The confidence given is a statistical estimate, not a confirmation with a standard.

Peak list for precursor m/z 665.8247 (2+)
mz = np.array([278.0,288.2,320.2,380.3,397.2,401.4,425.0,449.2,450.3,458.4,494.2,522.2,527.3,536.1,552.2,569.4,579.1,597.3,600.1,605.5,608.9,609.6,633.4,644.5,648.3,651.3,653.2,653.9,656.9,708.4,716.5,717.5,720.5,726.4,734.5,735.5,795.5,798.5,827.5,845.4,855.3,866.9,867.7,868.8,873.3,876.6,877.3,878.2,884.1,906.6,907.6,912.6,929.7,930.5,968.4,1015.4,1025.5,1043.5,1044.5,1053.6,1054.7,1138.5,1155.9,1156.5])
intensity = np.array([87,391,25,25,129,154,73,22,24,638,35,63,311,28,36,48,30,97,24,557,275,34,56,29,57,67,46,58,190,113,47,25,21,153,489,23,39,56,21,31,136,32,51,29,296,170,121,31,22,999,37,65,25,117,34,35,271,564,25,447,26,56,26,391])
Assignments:
m/z 288.2: y2
m/z 401.4: y3
m/z 458.4: y4
m/z 605.5: y5
m/z 734.5: y6
m/z 906.6: y7
m/z 1053.6: y8
m/z 527.3: y8^2
m/z 608.9: y9^2
m/z 278.0: b3
m/z 597.3: b5
m/z 726.4: b6
m/z 873.3: b7
m/z 930.5: b8
m/z 1043.5: b9
m/z 1156.5: b10
m/z 716.5: y6-18
m/z 708.4: b6-18
m/z 855.3: b7-18
m/z 1025.5: b9-18
m/z 397.2: a4
m/z 656.9: p-18^2
m/z 735.5: y6 iso1
m/z 907.6: y7 iso1
m/z 1044.5: b9 iso1
m/z 1054.7: y8 iso1
ID: GGYFD(+57.02)EFGIIR (prob. 90%)
Mods: carbamidomethylation on D5
Theoretical neutral mass: 1329.6354 Da
Mass error: -0.4 ppm
Bonds covered: 9 of 10
Measured neutral mass: 1329.635 Da
Residues whose order the peaks leave open: none

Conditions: This one is from Homo sapiens. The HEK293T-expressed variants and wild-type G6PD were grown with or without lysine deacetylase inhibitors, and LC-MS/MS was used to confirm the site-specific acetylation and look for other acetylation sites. Conditions of this sample: genotype: G6PD site-specific acetyl-lysine K89; extract: in-gel trypsin digest of G6PD band. The digestion used trypsin. Instrument and fragmentation method: LTQ Orbitrap, CID. Fragment masses are of low resolution, good to about 0.5 m/z.